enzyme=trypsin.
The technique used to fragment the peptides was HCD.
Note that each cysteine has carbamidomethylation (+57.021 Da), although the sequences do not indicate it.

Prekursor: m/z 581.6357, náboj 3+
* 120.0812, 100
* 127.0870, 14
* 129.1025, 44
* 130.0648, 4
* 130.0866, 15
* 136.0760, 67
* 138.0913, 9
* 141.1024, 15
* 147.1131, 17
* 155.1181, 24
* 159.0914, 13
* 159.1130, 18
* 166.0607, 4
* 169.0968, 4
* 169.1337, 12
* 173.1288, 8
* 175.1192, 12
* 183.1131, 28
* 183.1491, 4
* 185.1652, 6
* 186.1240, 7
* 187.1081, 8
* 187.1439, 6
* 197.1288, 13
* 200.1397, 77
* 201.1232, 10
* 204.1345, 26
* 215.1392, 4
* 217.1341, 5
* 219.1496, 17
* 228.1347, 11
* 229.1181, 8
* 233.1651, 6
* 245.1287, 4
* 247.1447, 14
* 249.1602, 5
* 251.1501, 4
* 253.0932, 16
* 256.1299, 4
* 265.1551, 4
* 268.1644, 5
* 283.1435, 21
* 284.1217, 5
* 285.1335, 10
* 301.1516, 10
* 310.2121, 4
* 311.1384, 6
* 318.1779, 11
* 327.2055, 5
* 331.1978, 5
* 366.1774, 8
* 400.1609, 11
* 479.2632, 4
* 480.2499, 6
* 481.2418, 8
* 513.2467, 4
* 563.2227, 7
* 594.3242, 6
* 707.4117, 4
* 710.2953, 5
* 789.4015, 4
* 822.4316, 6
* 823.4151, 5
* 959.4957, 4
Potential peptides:
1. NLVFYFHDILYNGK: 99%
Modified residues: none
Precursor mass error: +1.4 ppm
Matched intensity: 68%
Stretches of unproven order: N1-L2, F4-F6
Labelled peaks:
* 120.0812 = imm F
* 129.1025 = y1-H2O
* 130.0866 = y1-NH3
* 136.0760 = imm Y
* 147.1131 = y1
* 186.1240 = y2-H2O
* 187.1081 = y2-NH3
* 200.1397 = a2
* 201.1232 = int(DI-CO)
* 204.1345 = y2
* 219.1496 = int(VF-CO)
* 228.1347 = b2
* 229.1181 = int(DI)
* 247.1447 = int(VF)
* 253.0932 = int(HD)
* 283.1435 = int(FY-CO)
* 285.1335 = int(FH)
* 301.1516 = y3-NH3
* 311.1384 = int(FY)
* 318.1779 = y3
* 327.2055 = b3
* 366.1774 = int(HDI)
* 400.1609 = int(FHD)
* 479.2632 = int(HDIL)
* 480.2499 = y8^2
* 481.2418 = y4
* 513.2467 = int(FHDI)
* 563.2227 = int(YFHD)
* 594.3242 = y5
* 707.4117 = y6
* 822.4316 = y7
* 959.4957 = y8